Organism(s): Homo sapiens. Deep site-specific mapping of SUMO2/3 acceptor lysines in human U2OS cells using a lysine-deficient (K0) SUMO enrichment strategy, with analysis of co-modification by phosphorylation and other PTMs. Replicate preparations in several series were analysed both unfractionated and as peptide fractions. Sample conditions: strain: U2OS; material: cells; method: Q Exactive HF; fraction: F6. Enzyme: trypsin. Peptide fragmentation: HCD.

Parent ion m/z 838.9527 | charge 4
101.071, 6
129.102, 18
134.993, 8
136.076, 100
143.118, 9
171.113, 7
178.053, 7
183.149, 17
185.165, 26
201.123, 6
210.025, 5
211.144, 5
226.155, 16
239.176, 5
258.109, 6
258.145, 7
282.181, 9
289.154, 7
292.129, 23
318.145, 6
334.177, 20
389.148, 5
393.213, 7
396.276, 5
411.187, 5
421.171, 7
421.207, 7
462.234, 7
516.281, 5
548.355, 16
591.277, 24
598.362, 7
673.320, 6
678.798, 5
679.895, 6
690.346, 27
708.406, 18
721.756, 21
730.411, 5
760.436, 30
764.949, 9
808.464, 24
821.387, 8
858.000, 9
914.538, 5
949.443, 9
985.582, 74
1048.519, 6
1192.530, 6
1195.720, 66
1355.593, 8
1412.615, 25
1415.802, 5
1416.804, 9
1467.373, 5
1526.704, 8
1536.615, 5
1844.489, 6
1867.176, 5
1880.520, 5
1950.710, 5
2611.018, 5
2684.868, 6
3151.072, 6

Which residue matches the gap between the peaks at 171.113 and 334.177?
Taking the difference yields 163.064, in agreement with tyrosine (Y), residue mass 163.063.

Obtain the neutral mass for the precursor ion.
Subtract 1.00728 from the m/z and multiply the result by 4: 3351.782 Da.

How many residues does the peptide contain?
29 residues in total.

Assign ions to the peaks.
548.36 → y4
760.44 → y6 +PD
985.58 → y8 +PK
1195.72 → y10 +PI
598.36 → y10 2+
679.90 → y11 2+ +Y
1415.80 → y12 +G
708.41 → y12 2+
764.95 → y13 2+ +L
808.46 → y14 2+ +S
858.00 → y15 2+ +V
914.54 → y16 2+ +L
171.11 → b2 +GL
334.18 → b3 +Y
462.23 → b4 +Q
591.28 → b5 +E
690.35 → b6 +V
821.39 → b7 +M
949.44 → b8 +Q
1192.53 → b10 +EN
1355.59 → b11 +Y
1412.62 → b12 +G
673.32 → b6-NH3
143.12 → a2
183.15 → PI-CO internal
201.12 → SL internal
211.14 → PI internal
226.16 → PK internal
258.11 → QE internal
258.15 → SLG internal
292.13 → YQ internal
318.15 → GYP internal
389.15 → MQE internal
421.17 → YQE internal
421.21 → SLGY internal
101.07 → imm(Q)
136.08 → imm(Y)
1416.80 → y12 13C

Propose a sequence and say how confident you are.
GLYQEVMQENYGILVSLGYPIPKPDLIFR
Confidence in the match: 99%
Could also be: none

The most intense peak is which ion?
The ion imm(Y) accounts for m/z 136.076: the immonium ion of tyrosine.

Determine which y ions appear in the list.
y4, y6, y8, y10, y11, y12, y13, y14, y15 and y16.

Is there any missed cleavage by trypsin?
Missed cleavages: none.

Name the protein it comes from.
Zinc finger protein 316 (ZNF316, A6NFI3), residues 181 to 209.